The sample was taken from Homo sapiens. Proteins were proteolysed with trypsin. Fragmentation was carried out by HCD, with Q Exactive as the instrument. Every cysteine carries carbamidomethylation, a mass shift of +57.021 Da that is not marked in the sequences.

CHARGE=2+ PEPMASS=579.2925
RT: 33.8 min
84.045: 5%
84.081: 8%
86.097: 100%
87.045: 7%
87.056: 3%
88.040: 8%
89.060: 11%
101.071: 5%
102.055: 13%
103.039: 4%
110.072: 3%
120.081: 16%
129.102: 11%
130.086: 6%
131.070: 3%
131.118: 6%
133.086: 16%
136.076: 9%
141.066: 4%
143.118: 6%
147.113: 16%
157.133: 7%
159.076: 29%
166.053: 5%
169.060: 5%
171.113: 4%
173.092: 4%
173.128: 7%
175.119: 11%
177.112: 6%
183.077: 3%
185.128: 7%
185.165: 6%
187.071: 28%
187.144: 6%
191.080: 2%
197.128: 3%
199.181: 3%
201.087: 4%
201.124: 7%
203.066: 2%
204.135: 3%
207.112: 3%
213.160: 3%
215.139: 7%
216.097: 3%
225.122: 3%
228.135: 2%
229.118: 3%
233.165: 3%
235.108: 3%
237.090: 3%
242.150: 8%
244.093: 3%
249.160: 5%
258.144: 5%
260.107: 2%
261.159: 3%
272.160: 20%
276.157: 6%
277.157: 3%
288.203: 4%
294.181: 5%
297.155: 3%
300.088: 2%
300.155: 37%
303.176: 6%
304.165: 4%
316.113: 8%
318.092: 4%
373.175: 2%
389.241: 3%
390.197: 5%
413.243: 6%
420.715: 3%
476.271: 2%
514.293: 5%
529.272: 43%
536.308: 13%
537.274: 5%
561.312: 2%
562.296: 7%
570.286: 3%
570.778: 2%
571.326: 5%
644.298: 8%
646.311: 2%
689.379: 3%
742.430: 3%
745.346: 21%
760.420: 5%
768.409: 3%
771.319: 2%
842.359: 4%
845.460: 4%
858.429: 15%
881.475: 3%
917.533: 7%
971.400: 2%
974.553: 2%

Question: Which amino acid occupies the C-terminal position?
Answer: Residue: arginine (R).

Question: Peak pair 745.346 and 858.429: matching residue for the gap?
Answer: gap=113.083; residue=leucine or isoleucine (L/I); residue mass=113.084

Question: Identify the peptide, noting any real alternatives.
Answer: [Acetyl]-SGLLTDPEQR
Match confidence: 99%
Also possible: nothing close

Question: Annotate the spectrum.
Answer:
y1	175.12
y2	303.18
y4	529.27
y5	644.30
y6	745.35
y6(2+)	373.18
y7	858.43
b2	187.07
b3	300.16
b4	413.24
y7-18(2+)	420.72
b2-18	169.06
a1	102.06
a2	159.08
a3	272.16
parent-18(2+)	570.29
parent-17(2+)	570.78
int. GL-28	143.12
int. GL	171.11
int. LT-28	187.14
int. LT-18	197.13
int. LT	215.14
imm E-18	84.05
imm L/I	86.10
imm D	88.04
imm Q	101.07

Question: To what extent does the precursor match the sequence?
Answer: The theoretical m/z is 579.2935, which gives an error of -1.7 ppm.